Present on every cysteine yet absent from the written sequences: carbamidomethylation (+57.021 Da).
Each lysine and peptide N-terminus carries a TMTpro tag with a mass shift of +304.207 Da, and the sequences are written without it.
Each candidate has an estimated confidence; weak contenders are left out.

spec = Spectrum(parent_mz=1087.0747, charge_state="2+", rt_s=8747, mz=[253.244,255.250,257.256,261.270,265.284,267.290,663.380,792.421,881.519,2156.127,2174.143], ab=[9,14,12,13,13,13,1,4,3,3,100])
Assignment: NMLEPSANMPWFK, 85%
Chemical formula: C87[13C]14H155N19[15N]4O25S2; Mass error: -0.4 ppm; Intensity explained: 4%; Cleavages seen: 3 of 12; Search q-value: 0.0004; Neutral mass: 2172.135 Da; Cleavage: one end was not made by the enzyme
Interpreted peaks:
| m/z | ion |
|---|---|
| 792.421 | b4 |
| 881.519 | y4 |
| 663.380 | b3 |

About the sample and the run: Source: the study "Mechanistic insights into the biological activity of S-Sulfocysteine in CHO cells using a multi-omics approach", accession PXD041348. Species sampled: Cricetulus griseus. Sample details: run type: fraction series; strain: CHO-K1 GS; material: cells; extract: tryptic peptides, high pH reversed-phase fraction; fraction: fraction 4. Enzyme used for proteolysis: trypsin. Mass spectrometer used: timsTOF Pro.